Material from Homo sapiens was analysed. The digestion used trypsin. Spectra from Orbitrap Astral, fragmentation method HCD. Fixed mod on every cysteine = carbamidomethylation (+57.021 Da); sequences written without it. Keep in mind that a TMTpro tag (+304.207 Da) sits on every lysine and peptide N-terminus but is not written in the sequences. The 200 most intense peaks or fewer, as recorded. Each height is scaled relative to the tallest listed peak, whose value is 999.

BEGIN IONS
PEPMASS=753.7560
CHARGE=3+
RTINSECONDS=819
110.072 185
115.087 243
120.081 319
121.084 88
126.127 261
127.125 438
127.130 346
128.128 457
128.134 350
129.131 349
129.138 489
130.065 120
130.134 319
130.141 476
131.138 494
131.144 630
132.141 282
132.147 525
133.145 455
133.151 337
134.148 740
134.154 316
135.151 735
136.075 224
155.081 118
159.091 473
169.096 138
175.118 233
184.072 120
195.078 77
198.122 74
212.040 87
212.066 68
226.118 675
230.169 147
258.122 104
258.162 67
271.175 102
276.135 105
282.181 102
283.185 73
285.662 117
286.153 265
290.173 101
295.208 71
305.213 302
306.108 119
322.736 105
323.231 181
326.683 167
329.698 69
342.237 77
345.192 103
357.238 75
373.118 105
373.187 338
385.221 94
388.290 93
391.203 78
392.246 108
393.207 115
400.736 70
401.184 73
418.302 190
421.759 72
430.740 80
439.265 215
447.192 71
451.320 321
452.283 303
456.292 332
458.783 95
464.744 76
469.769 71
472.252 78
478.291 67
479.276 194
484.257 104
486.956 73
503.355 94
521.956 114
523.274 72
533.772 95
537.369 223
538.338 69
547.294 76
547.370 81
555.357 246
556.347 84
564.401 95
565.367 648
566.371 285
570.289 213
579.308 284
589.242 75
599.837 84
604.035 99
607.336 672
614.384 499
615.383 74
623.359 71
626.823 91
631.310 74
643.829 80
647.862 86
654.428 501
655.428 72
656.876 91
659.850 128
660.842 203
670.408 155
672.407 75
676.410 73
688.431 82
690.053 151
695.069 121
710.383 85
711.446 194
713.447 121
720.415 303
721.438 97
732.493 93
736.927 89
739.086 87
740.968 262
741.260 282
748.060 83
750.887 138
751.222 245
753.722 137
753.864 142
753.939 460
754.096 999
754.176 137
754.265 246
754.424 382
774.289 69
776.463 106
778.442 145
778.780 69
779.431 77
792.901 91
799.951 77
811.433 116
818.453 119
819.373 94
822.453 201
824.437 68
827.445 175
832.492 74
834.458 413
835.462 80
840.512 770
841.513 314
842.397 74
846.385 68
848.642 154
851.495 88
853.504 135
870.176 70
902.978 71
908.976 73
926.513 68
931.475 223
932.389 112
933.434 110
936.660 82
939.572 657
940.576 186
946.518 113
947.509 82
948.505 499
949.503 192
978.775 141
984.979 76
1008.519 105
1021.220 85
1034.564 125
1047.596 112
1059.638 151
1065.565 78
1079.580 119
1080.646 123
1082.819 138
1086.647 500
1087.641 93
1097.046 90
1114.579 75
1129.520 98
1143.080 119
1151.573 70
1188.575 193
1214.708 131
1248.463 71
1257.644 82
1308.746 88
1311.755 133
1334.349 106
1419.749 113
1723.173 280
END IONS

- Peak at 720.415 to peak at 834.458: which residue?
  The gap amounts to 114.043; the matching residue is asparagine (N) at residue mass 114.043.

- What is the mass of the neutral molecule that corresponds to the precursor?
  The m/z less the proton mass (1.00728), all multiplied by 3, is 2258.246 Da.

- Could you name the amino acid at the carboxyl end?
  Arginine, R.

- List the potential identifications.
  SSQLNNPQFVWVVPALR
Estimated confidence: 99%

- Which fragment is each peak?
  840.512 y7 | 134.148 reporter ion | 135.151 reporter ion | 607.336 b3 | 939.572 y8 | 131.144 reporter ion | 132.147 reporter ion | 654.428 y6 | 1086.647 y9 | 948.505 b6 | 131.138 reporter ion | 129.138 reporter ion | 130.141 reporter ion | 159.091 imm W | 128.128 reporter ion | 133.145 reporter ion | 127.125 reporter ion | 834.458 b5 | 128.134 reporter ion | 129.131 reporter ion | 127.130 reporter ion | 373.187 PQF internal | 133.151 reporter ion | 456.292 y4 | 120.081 imm F | 130.134 reporter ion | 134.154 reporter ion | 841.513 y7 M+1 | 720.415 b4 | 305.213 intact tag | 132.141 reporter ion | 126.127 reporter ion | 555.357 y5 | 175.118 y1 | 931.475 b6-NH3 | 439.265 y4-NH3 | 479.276 b2 | 949.503 b6 M+1 | 940.576 y8 M+1 | 1311.755 y11 | 1214.708 y10 | 818.453 y14-NH3++ | 1419.749 b10 | 392.246 b1 | 282.181 PAL internal | 271.175 y2-NH3 | 385.221 VWV internal | 1087.641 y9 M+1 | 121.084 imm F M+1 | 647.862 y11-NH3++ | 835.462 b5 M+1 | 472.252 PQFV internal | 655.428 y6 M+1 | 538.338 y5-NH3

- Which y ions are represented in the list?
  y1, y4, y5, y6, y7, y8, y9, y10 and y11.

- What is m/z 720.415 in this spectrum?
  You are looking at b4 at m/z 720.415, which corresponds to the first 4 residues (SSQL), charge 1+.